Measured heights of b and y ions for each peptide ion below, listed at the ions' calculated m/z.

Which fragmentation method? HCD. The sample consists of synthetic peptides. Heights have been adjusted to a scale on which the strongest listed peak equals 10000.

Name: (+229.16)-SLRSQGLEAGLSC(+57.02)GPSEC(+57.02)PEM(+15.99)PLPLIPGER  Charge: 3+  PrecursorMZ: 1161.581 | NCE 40
-----
175.119 2600 <y1>;
181.095 300 <y3(2+)>;
304.162 1100 <y2>;
317.202 600 <b1>;
361.183 300 <y3>;
458.236 10000 <y4>;
550.817 1500 <b8(2+)>;
571.320 1801 <y5>;
614.846 2500 <b10(2+)>;
671.388 1200 <b11(2+)>;
684.404 600 <y6>;
714.904 1300 <b12(2+)>;
781.457 7998 <y7>;
794.919 700 <b13(2+)>;
823.430 1400 <b14(2+)>;
858.500 500 <b6>;
894.541 800 <y8>;
915.472 1200 <b16(2+)>;
971.584 400 <b7>;
979.994 1000 <b17(2+)>;
991.594 5098 <y9>;
1060.009 700 <b18(2+)>;
1100.626 1899 <b8>;
1171.663 700 <b9>;
1173.057 1100 <b20(2+)>;
1228.685 1400 <b10>;
1341.769 900 <b11>;
1364.724 500 <y12>;
1428.801 700 <b12>;
1645.853 700 <b14>
-----

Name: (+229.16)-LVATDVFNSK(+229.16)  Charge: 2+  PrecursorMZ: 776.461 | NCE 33
-----
343.254 10000 <b1>;
376.276 2600 <y1>;
442.323 7500 <b2>;
463.308 3601 <y2>;
513.360 3899 <b3>;
577.351 2600 <y3>;
614.407 1600 <b4>;
724.419 3201 <y4>;
729.434 6699 <b5>;
823.488 3799 <y5>;
828.503 2200 <b6>;
938.514 1300 <y6>;
975.571 900 <b7>;
1039.562 1700 <y7>;
1089.614 500 <b8>;
1110.599 2300 <y8>;
1176.646 300 <b9>;
1209.668 1899 <y9>
-----

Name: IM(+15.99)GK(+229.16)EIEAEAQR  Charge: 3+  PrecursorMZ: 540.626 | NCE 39
-----
175.119 3301 <y1>;
261.127 700 <b2>;
303.178 200 <y2>;
318.148 300 <b3>;
338.207 800 <b4(2+)>;
374.215 2200 <y3>;
402.728 1000 <b5(2+)>;
503.257 1400 <y4>;
574.294 4099 <y5>;
651.864 1000 <y9(2+)>;
659.350 600 <b10(2+)>;
680.375 10000 <y10(2+)>;
703.337 6201 <y6>;
753.893 1100 <y11(2+)>;
816.421 1801 <y7>;
945.464 1300 <y8>
-----

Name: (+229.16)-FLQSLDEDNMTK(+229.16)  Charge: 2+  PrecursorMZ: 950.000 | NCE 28
-----
376.276 3999 <y1>;
377.239 6201 <b1>;
477.323 2600 <y2>;
490.323 5400 <b2>;
608.364 1100 <y3>;
618.381 6099 <b3>;
705.413 2500 <b4>;
722.407 10000 <y4>;
761.885 500 <y11(2+)>;
818.497 2700 <b5>;
837.434 2300 <y5>;
933.524 8198 <b6>;
966.476 6602 <y6>;
1062.567 1700 <b7>;
1081.503 3201 <y7>;
1177.594 6299 <b8>;
1194.587 1500 <y8>;
1281.619 3601 <y9>;
1291.637 1200 <b9>;
1409.678 1500 <y10>;
1422.677 700 <b10>;
1522.762 1700 <y11>;
1523.725 1200 <b11>
-----

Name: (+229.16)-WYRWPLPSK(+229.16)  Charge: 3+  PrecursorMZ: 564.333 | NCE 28
-----
280.684 2900 <y3(2+)>;
368.211 3301 <b3(2+)>;
376.276 1300 <y1>;
461.250 1600 <b4(2+)>;
463.308 700 <y2>;
478.792 800 <y6(2+)>;
509.777 800 <b5(2+)>;
556.843 500 <y7(2+)>;
560.361 10000 <y3>;
566.319 5498 <b6(2+)>;
614.845 500 <b7(2+)>;
638.374 1300 <y8(2+)>;
735.414 400 <b3>;
770.497 1300 <y5>
-----

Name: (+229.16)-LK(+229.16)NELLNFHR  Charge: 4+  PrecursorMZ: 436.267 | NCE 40
-----
156.593 100 <y2(2+)>;
175.119 1600 <y1>;
230.127 200 <y3(2+)>;
312.178 900 <y2>;
343.254 300 <b1>;
350.760 1400 <b2(2+)>;
407.781 4299 <b3(2+)>;
459.246 900 <y3>;
472.302 10000 <b4(2+)>;
528.845 1899 <b5(2+)>;
573.289 1700 <y4>;
585.387 300 <b6(2+)>;
642.408 200 <b7(2+)>;
686.373 500 <y5>
-----

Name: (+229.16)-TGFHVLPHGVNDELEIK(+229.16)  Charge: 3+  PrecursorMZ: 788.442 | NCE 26
-----
336.687 1666 <b4(2+)>;
376.276 2500 <y1>;
386.221 1666 <b5(2+)>;
442.763 1666 <b6(2+)>;
489.360 1666 <y2>;
559.819 2500 <b8(2+)>;
588.330 1666 <b9(2+)>;
618.402 1666 <y3>;
637.864 2500 <b10(2+)>;
672.367 1666 <b4>;
691.878 833 <y10(2+)>;
694.885 1666 <b11(2+)>;
740.404 10000 <y11(2+)>;
752.399 2500 <b12(2+)>;
771.435 3333 <b5>;
796.946 1666 <y12(2+)>;
816.920 1666 <b13(2+)>;
860.529 1666 <y5>;
873.462 1666 <b14(2+)>;
884.519 7500 <b6>;
937.984 1666 <b15(2+)>;
975.556 833 <y6>;
1089.599 2500 <y7>;
1245.689 2500 <y9>;
1479.800 833 <y11>
-----

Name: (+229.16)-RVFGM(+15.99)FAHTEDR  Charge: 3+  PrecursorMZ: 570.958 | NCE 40
-----
175.119 10000 <y1>;
193.639 1100 <b1(2+)>;
243.174 200 <b2(2+)>;
290.146 4399 <y2>;
316.708 200 <b3(2+)>;
329.151 2400 <y5(2+)>;
345.218 1000 <b4(2+)>;
364.670 400 <y6(2+)>;
386.271 700 <b1>;
418.736 600 <b5(2+)>;
419.188 1600 <y3>;
485.340 200 <b2>;
492.270 400 <b6(2+)>;
520.236 5098 <y4>;
527.789 500 <b7(2+)>;
596.318 300 <b8(2+)>;
632.408 200 <b3>;
657.295 3799 <y5>;
689.430 700 <b4>;
728.332 2700 <y6>;
836.465 200 <b5>;
875.401 1200 <y7>;
983.533 200 <b6>;
1054.571 200 <b7>
-----

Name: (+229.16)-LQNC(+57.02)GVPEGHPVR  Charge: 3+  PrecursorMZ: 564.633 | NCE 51
-----
175.119 3999 <y1>;
254.653 100 <y4(2+)>;
274.187 300 <y2>;
343.254 10000 <b1>;
347.685 100 <y6(2+)>;
371.240 3999 <y3>;
471.313 8999 <b2>;
508.299 600 <y4>;
565.320 2900 <y5>;
585.356 3601 <b3>;
694.363 1200 <y6>;
745.386 1700 <b4>;
791.416 2000 <y7>;
802.408 1300 <b5>
-----

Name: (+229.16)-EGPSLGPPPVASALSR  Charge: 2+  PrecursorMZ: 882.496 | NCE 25
-----
175.119 3101 <y1>;
262.151 800 <y2>;
359.213 8701 <b1>;
375.235 500 <y3>;
416.234 4900 <b2>;
446.272 700 <y4>;
449.261 400 <y9(2+)>;
497.788 1100 <y10(2+)>;
513.287 600 <b3>;
533.304 1100 <y5>;
600.319 3899 <b4>;
604.341 1200 <y6>;
674.883 300 <y14(2+)>;
703.410 900 <y7>;
713.403 7202 <b5>;
770.425 10000 <b6>;
800.462 1100 <y8>;
867.477 2900 <b7>
-----

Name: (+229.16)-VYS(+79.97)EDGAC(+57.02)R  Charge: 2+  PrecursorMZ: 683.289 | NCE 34
-----
175.119 2900 <y1>;
329.239 3401 <b1>;
335.150 300 <y2>;
406.187 300 <y3>;
463.208 10000 <y4>;
492.302 1200 <b2>;
578.235 1300 <y5>;
707.278 1300 <y6>;
903.370 500 <b5>;
960.391 100 <b6>;
1031.428 200 <b7>
-----

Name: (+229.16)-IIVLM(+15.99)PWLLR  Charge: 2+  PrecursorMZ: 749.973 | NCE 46
-----
175.119 8101 <y1>;
288.203 1100 <y2>;
343.254 10000 <b1>;
401.287 900 <y3>;
456.338 8701 <b2>;
555.407 8398 <b3>;
587.366 300 <y4>;
668.491 5400 <b4>;
684.419 2800 <y5>;
815.526 600 <b5>
-----

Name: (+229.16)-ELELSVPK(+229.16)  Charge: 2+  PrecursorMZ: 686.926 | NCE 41
-----
359.213 3701 <b1>;
376.276 1700 <y1>;
472.297 1600 <b2>;
473.328 10000 <y2>;
572.397 700 <y3>;
601.339 4399 <b3>;
659.429 800 <y4>;
714.424 2400 <b4>;
772.513 500 <y5>;
801.456 4099 <b5>;
900.524 900 <b6>;
901.556 500 <y6>;
1014.640 200 <y7>
-----